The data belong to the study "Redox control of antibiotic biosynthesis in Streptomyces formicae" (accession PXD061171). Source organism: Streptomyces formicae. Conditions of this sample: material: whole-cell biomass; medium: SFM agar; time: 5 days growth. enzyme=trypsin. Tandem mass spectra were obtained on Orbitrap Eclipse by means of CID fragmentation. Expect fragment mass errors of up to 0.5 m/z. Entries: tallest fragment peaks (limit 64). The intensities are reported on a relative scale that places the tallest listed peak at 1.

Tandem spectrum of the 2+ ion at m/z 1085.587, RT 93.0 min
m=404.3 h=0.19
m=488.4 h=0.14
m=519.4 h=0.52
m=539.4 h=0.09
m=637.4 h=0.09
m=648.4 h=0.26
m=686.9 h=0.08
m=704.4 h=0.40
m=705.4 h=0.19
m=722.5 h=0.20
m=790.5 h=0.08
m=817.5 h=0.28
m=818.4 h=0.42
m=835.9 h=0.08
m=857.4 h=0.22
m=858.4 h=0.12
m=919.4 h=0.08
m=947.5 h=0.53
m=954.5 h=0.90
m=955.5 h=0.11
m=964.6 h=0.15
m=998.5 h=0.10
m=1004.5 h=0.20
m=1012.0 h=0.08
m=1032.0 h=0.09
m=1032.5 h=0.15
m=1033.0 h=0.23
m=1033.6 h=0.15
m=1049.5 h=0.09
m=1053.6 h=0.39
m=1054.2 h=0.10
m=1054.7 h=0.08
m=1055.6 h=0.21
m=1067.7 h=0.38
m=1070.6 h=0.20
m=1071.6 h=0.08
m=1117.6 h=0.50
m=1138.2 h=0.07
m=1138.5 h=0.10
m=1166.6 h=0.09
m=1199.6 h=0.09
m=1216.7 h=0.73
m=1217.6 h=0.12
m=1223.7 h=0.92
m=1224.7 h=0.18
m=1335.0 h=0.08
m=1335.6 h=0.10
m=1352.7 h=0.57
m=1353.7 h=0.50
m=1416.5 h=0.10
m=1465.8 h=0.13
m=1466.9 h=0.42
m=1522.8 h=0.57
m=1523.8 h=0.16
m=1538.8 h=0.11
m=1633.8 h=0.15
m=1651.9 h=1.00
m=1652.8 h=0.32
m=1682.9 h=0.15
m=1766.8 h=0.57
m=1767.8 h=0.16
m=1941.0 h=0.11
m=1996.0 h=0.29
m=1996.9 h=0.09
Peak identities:
488.4: y4
704.4: y6 +SE
817.5: y7 +I
954.5: y8 +H
1053.6: y9 +V
1166.6: y10 +L
1223.7: y11 +G
1352.7: y12 +E
1465.8: y13 +I
1522.8: y14 +G
1651.9: y15 +E
1766.8: y16 +D
404.3: b1 +(+304.21)-V
519.4: b2 +D
648.4: b3 +E
705.4: b4 +G
818.4: b5 +I
947.5: b6 +E
1004.5: b7 +G
1117.6: b8 +L
1216.7: b9 +V
1466.9: b11 +HI
1682.9: b13 +SE
1996.0: b16 +LAE
998.5: b16 2+
1633.8: y15-H2O
790.5: a5
919.4: a6
1335.6: y12-NH3 or b10-H2O
955.5: y8 isotope
1217.6: b9 isotope
1224.7: y11 isotope
1523.8: y14 isotope
1652.8: y15 isotope
1767.8: y16 isotope
1996.9: b16 isotope
Assignment: (+304.21)-VDEGIEGLVHISELAER
Certainty: secure
Mods: a TMTpro tag on the N-terminus | Molecular formula: C88[13C]7H157N23[15N]2O32 | Theoretical neutral mass: 2169.1602 Da | Matched intensity: 75% | Cleavages seen: 13 of 16 | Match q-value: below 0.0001 | Neutral mass: 2169.159 Da | Residues whose order the peaks leave open: S12-E13, L14-E16